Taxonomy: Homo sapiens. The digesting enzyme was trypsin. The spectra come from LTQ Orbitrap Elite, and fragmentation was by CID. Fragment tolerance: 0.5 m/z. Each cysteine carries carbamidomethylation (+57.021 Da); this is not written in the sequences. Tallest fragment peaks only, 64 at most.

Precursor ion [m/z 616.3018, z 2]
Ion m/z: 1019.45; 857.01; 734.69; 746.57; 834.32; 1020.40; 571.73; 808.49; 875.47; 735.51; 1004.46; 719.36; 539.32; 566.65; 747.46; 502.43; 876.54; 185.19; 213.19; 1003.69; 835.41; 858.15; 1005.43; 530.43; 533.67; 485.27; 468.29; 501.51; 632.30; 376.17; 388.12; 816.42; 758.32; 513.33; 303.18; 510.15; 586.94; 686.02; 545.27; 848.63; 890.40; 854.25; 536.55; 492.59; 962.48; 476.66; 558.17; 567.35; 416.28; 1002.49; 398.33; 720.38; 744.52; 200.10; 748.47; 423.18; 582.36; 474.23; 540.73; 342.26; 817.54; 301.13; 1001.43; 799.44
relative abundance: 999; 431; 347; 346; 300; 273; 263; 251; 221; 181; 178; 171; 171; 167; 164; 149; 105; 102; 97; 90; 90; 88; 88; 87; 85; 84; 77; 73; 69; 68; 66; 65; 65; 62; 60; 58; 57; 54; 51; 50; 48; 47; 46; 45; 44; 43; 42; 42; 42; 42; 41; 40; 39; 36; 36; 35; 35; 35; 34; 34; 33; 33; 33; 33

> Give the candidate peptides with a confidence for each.
VIGQDSSEIHF (99%)

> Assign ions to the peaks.
185.19 a2; 213.19 b2; 303.18 y2; 416.28 y3; 485.27 a5; 513.33 b5; 545.27 y4; 566.65 y10²⁺; 582.36 b6-H2O; 632.30 y5; 719.36 y6; 720.38 y6+i; 799.44 b8-NH3; 834.32 y7; 835.41 y7+i; 962.48 y8; 1001.43 y9-H2O; 1002.49 y9-NH3; 1019.45 y9; 1020.40 y9+i

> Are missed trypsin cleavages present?
Zero.